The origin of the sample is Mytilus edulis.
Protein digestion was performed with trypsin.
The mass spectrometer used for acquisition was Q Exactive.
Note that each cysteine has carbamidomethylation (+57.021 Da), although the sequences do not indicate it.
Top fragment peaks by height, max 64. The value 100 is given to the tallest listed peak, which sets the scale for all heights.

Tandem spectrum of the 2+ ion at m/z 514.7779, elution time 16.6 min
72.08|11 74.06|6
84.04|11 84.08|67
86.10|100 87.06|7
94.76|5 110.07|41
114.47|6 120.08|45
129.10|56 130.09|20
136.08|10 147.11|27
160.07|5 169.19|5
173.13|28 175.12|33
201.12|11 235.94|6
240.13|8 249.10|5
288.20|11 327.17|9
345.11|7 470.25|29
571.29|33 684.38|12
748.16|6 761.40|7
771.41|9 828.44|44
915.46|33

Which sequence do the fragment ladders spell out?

The precursor has m/z 514.7779 and charge 2+, which gives a neutral mass of 1027.541 Da.

Take water plus a proton (19.018) as the start and read the y series from the C-terminus:
y1 175.12: +156.10 = R
y ion 470.25: +295.13 = a gap, left open
y ion 571.29: +101.04 = T
y ion 684.38: +113.09 = L/I
y ion 771.41: +87.03 = S
y ion 828.44: +57.03 = G
y ion 915.46: +87.02 = S
Last y -> MH+ (whole peptide): 113.09 = L/I

These steps get as far as LSGSLT<gap 295.13>R, leaving the gaps open. L is written for L/I.

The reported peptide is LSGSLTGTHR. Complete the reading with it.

Gap 295.13 -> GTH (295.128)
Total: 1027.541 Da calculated, 1027.541 Da from the precursor.

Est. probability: 99%
Fragment matches: imm. T at 74.06, imm. L/I at 86.10, imm. H at 110.07, a2 at 173.13, y1 at 175.12, b2 at 201.12, b3-18 at 240.13, b4-18 at 327.17, y4 at 470.25, y5 at 571.29, y6 at 684.38, y7 at 771.41, y8 at 828.44, y9 at 915.46